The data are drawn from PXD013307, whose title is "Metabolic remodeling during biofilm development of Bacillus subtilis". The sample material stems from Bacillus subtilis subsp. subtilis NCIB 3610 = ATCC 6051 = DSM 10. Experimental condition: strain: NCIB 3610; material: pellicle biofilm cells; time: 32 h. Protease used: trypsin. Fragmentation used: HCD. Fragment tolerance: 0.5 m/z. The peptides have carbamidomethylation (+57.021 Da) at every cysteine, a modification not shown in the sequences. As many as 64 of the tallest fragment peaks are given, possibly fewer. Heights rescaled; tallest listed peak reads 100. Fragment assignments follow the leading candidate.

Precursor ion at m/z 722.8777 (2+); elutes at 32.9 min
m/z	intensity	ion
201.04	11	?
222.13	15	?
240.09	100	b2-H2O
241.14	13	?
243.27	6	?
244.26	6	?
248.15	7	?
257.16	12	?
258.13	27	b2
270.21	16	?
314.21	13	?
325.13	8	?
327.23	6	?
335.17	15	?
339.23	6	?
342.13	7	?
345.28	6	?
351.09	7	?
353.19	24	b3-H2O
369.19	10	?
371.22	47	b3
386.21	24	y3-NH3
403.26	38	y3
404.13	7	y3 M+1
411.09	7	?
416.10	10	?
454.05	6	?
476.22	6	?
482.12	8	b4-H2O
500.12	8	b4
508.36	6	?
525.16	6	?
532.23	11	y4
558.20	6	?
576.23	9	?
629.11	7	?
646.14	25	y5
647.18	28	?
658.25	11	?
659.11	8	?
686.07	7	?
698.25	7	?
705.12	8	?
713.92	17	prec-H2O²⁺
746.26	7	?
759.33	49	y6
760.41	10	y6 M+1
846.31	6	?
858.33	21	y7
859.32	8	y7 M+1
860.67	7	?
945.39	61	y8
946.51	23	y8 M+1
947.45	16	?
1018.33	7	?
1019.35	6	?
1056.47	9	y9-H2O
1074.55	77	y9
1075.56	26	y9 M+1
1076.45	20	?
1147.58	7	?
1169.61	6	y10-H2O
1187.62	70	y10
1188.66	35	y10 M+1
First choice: EKIESVLNEPMR (almost certain, 99%)
Modifications: none | Elemental formula: C61H105N17O21S | Calculated monoisotopic mass: 1443.7392 Da | Intensity explained: 66% | Bonds covered: 8 of 11 | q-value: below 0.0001 | Precursor neutral mass: 1443.741 Da | Residues the ladder does not order: E1-K2, P10-R12